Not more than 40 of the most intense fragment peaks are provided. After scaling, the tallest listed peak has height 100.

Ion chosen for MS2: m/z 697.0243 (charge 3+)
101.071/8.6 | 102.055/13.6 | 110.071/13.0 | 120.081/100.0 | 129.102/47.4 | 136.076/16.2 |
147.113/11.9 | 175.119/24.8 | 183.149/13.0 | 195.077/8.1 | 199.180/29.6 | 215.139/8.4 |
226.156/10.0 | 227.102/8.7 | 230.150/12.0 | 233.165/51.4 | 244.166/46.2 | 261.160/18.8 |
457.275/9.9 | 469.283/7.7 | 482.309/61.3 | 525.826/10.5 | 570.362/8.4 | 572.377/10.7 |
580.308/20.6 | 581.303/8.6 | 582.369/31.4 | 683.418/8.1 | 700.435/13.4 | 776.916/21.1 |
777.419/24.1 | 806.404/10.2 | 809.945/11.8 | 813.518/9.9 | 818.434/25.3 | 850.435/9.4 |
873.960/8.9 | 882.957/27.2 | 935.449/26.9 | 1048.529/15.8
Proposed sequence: FLEM[+15.9949]C[+57.0215]NDLLARVEPPLR
Probability correct: 99%
PTMs: oxidation on M4 and carbamidomethylation on C5; Elemental formula: C91H149N25O27S2; Calculated mass: 2088.0496 Da; Matched intensity: 50%; Cleavages seen: 8 of 16; From protein: Heat shock 70 kDa protein 4 (HSPA4, P34932); Protein positions: 306-322; Order taken from the database: F1-L2, C5-D7, A10-E13, P14-L16
Labelled peaks:
  102.055 immonium E
  120.081 immonium F
  175.119 y1
  227.102 EP internal
  233.165 a2
  261.160 b2
  469.283 y8^2
  482.309 y4
  525.826 y9^2
  582.369 y10^2
  776.916 y13^2
  777.419 y13^2 isotope
  818.434 y14-CH4SO^2
  850.435 y14^2

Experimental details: Source organism: Homo sapiens. Conditions of this sample: material: primary fibroblasts; treatment: interleukin 1-beta; extract: cytoplasmic fraction; method: Q Exactive, data-dependent, label-free. Digestion of the proteins employed trypsin. The experiment used HCD for fragmentation.